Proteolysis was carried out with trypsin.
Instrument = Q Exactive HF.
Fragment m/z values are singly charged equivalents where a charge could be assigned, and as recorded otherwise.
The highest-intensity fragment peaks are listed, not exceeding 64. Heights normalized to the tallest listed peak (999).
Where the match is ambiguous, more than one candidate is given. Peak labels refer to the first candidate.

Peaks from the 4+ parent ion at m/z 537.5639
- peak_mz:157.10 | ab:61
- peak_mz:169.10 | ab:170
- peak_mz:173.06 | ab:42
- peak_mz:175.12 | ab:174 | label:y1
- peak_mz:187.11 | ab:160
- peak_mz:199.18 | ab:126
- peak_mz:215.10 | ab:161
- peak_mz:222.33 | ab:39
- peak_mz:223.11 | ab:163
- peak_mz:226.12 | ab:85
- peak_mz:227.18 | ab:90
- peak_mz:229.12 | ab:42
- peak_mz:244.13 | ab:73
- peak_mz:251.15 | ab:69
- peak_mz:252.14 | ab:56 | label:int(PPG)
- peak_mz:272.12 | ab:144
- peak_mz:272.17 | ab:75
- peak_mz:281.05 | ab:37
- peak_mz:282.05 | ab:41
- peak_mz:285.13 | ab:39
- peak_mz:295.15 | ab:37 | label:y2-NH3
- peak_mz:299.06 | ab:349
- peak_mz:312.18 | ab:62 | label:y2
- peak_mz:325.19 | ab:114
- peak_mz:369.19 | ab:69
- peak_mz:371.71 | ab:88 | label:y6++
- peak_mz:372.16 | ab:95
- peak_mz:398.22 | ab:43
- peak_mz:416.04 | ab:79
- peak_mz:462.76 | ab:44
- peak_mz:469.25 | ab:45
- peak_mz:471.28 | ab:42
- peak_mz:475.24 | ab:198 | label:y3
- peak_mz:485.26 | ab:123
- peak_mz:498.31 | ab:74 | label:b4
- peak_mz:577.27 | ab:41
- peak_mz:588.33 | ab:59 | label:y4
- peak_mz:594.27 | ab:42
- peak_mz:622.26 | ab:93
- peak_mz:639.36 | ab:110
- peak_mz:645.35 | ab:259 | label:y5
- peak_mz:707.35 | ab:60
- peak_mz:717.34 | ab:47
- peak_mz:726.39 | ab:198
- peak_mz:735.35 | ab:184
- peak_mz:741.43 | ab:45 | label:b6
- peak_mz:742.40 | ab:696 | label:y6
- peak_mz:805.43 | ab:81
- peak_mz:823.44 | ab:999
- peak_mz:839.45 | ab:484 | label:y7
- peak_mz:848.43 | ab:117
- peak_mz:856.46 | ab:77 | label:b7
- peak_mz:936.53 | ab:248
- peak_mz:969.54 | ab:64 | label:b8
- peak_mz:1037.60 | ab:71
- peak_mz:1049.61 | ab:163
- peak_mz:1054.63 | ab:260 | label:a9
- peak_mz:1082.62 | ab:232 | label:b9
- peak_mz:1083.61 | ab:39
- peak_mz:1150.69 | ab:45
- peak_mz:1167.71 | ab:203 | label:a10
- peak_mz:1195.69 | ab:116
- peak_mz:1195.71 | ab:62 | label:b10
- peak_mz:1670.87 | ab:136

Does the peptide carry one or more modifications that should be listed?
No reportable modification.

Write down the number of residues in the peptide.
It has 18 residues.

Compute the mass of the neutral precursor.
Result 2146.226 Da; calc: (m/z − 1.00728) × 4.

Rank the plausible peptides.
#1 IRVEKDDLIILPPGIYHR (high, 99%)